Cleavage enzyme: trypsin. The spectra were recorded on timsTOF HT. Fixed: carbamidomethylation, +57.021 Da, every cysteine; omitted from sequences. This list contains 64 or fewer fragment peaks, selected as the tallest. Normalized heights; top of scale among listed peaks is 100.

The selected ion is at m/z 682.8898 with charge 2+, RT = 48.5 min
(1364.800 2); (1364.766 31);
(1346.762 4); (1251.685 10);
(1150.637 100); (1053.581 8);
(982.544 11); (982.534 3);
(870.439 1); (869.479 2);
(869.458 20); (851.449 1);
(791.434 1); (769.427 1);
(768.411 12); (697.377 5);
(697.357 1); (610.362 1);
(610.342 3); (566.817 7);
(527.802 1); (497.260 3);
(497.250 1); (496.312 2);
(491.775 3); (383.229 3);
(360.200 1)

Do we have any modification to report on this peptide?
No modifications to list.

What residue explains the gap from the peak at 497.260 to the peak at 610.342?
The separation is 113.082, consistent with leucine or isoleucine (L/I) at residue mass 113.084.

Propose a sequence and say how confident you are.
1. LTPALTASLHQGR	0.99

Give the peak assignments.
ion	m/z
y3	360.200
b4	383.229
y9^2	491.775
b5	496.312
y4	497.260
y11-18^2	566.817
y5	610.342
y6	697.377
y7	768.411
y8-18	851.449
y8	869.458
y9	982.544
y10	1053.581
y11	1150.637
y12	1251.685
precursor	1364.766

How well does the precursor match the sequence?
The expected m/z is 682.8859, making the error +5.7 ppm.

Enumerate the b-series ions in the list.
b4 and b5.

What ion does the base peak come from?
Peak m/z 1150.637 -> y11: the last 11 residues (PALTASLHQGR), charge 1+.

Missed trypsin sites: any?
None were missed.